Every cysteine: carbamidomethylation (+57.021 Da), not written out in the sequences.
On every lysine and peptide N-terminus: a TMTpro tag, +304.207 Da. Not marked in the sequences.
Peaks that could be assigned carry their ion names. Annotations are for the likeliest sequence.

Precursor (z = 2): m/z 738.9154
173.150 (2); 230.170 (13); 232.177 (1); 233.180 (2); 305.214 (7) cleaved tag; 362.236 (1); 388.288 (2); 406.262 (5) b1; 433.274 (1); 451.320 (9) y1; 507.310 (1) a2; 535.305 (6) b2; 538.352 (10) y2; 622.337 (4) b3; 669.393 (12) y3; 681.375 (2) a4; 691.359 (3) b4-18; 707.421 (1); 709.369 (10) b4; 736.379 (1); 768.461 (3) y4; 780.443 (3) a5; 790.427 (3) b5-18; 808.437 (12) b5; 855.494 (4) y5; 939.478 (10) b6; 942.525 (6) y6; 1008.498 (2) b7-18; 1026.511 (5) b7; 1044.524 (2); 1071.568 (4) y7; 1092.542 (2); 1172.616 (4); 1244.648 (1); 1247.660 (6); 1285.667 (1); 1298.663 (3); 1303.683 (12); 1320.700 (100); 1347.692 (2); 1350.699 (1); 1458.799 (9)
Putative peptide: TESSVMSK
ID confidence: 0.99
Runners-up: none found
Molecular formula: C50[13C]14H111N11[15N]4O21S
Calculated monoisotopic mass: 1475.8151 Da
Precursor error: +0.8 ppm
Backbone bonds with an ion: 7 of 7
Precursor neutral mass: 1475.816 Da

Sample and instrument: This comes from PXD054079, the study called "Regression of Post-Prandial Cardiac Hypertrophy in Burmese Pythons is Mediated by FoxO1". The sample originates from Python bivittatus. Sample conditions: material: heart ventricle tissue; mixed: pooled feeding timepoints (TMT multiplex). Digestion enzyme: trypsin. Analysis was carried out on Q Exactive HF-X. Where isotope peaks gave a fragment's charge, it was converted to its singly charged m/z.